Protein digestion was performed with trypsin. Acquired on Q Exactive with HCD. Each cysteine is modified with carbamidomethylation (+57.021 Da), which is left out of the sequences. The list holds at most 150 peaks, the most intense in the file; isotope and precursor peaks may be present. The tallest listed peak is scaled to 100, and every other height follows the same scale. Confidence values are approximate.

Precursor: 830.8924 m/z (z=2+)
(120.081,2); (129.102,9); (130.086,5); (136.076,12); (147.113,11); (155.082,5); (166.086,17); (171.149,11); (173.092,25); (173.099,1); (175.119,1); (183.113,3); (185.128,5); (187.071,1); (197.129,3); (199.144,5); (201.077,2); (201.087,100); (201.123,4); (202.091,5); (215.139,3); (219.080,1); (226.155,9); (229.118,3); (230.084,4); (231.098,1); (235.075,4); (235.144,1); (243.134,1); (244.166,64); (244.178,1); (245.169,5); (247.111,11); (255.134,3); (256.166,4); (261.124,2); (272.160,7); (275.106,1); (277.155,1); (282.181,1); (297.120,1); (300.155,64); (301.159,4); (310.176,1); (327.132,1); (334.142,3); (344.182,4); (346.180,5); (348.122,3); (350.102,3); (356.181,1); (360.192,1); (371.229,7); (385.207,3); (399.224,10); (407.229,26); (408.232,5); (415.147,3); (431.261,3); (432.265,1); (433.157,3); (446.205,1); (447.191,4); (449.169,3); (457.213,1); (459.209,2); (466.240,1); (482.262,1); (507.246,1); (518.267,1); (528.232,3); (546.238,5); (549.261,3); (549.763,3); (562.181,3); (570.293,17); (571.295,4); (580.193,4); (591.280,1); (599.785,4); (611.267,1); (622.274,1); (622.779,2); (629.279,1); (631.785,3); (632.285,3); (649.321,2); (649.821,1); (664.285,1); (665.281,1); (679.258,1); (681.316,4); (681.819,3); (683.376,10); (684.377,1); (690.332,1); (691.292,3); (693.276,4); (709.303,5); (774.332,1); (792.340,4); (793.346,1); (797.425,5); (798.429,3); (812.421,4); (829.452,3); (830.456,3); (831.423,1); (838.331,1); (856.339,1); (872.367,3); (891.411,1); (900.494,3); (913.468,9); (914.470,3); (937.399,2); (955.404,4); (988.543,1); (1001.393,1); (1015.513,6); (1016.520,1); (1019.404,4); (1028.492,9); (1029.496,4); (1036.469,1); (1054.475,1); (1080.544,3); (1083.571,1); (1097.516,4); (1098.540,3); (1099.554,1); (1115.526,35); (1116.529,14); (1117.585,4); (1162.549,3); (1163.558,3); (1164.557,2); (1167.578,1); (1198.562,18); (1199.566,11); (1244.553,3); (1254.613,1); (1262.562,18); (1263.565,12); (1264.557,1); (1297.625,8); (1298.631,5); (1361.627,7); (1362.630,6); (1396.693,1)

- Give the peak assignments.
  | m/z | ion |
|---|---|
| 147.113 | y1 +K |
| 244.166 | y2 +P |
| 407.229 | y3 +Y |
| 570.293 | y4 +Y |
| 683.376 | y5 +I |
| 812.421 | y6 +E |
| 913.468 | y7 +T |
| 1028.492 | y8 +D |
| 1115.526 | y9 +S |
| 1262.562 | y10 +M[+15.9949] |
| 631.785 | y10 2+ |
| 1361.627 | y11 +V |
| 681.316 | y11 2+ |
| 201.087 | b2 +AE |
| 300.155 | b3 +V |
| 399.224 | b4 +V |
| 129.102 | y1-H2O |
| 130.086 | y1-NH3 |
| 226.155 | y2-H2O |
| 1097.516 | y9-H2O |
| 549.261 | y9-H2O 2+ |
| 1198.562 | y10-CH4SO |
| 1244.553 | y10-H2O |
| 599.785 | y10-CH4SO 2+ |
| 622.779 | y10-H2O 2+ |
| 1297.625 | y11-CH4SO |
| 649.321 | y11-CH4SO 2+ |
| 1396.693 | y12-CH4SO |
| 482.262 | b5-CH4SO |
| 173.092 | a2 |
| 272.160 | a3 |
| 371.229 | a4 |
| 171.149 | internal VV-CO |
| 199.144 | internal VV |
| 201.123 | internal EV-CO |
| 215.139 | internal EI-CO |
| 229.118 | internal EV |
| 231.098 | internal TE |
| 235.075 | internal M[+15.9949]S |
| 243.134 | internal EI |
| 247.111 | internal VM[+15.9949] |
| 261.124 | internal YP |
| 277.155 | internal IY |
| 327.132 | internal YY |
| 334.142 | internal VM[+15.9949]S |
| 344.182 | internal TEI |
| 346.180 | internal VVM[+15.9949] |
| 350.102 | internal M[+15.9949]SD |
| 433.157 | internal SDTE |
| 449.169 | internal VM[+15.9949]SD |
| 459.209 | internal DTEI |
| 507.246 | internal TEIY |
| 136.076 | Imm-Y |
| 202.091 | b2 M+1 |
| 245.169 | y2 M+1 |
| 301.159 | b3 M+1 |
| 408.232 | y3 M+1 |
| 549.763 | y9-H2O 2+ M+1 |
| 571.295 | y4 M+1 |
| 632.285 | y10 2+ M+1 |
| 649.821 | y11-CH4SO 2+ M+1 |
| 681.819 | y11 2+ M+1 |
| 684.377 | y5 M+1 |
| 914.470 | y7 M+1 |
| 1029.496 | y8 M+1 |
| 1116.529 | y9 M+1 |
| 1199.566 | y10-CH4SO M+1 |
| 1263.565 | y10 M+1 |
| 1298.631 | y11-CH4SO M+1 |
| 1362.630 | y11 M+1 |

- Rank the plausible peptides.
  AEVVM[+15.9949]SDTEIYYPK
Confidence in the match: almost certain
Also possible: none

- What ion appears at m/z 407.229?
  You are looking at y3 at m/z 407.229, which corresponds to the last 3 residues (YPK), charge 1+.

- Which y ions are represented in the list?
  y1, y2, y3, y4, y5, y6, y7, y8, y9, y10 and y11.